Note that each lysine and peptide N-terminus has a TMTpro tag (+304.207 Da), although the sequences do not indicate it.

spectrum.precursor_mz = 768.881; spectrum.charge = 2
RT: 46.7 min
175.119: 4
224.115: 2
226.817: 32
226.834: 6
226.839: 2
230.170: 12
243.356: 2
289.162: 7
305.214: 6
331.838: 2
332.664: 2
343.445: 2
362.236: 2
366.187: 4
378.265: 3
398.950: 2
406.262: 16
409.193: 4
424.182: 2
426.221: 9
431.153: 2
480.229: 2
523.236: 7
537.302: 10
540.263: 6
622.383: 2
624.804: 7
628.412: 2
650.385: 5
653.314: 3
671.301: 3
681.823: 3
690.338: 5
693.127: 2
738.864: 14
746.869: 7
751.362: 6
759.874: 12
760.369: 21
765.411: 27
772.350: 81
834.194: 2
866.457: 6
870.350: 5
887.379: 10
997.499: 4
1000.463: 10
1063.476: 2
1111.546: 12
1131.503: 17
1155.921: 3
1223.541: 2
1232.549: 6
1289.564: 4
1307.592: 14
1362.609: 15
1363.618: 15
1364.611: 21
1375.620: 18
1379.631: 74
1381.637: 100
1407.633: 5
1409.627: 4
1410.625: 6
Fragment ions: {"175.119": "y1", "289.162": "y3", "426.221": "y4", "540.263": "y5", "671.301": "y6", "772.350": "y7", "887.379": "y8", "1000.463": "y9", "1131.503": "y10", "406.262": "b1", "537.302": "b2", "650.385": "b3", "765.411": "b4", "866.457": "b5", "997.499": "b6", "1111.546": "b7", "624.804": "b8^2+", "653.314": "b9^2+", "681.823": "b10^2+", "409.193": "y4-NH3", "523.236": "y5-NH3", "870.350": "y8-NH3", "378.265": "a1", "622.383": "a3", "759.874": "p-H2O^2+", "760.369": "p-NH3^2+", "305.214": "cleaved tag"}
Suggested sequence: TMLDTMNHGGR, firm, 99%
Theoretical neutral mass: 1535.7509 Da | Explained intensity: 43% | Bond coverage: 10 of 10 | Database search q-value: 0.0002 | Observed mass: 1535.747 Da | Order taken from the database: none

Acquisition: Protease: trypsin. The peptides were measured on Orbitrap Fusion Lumos.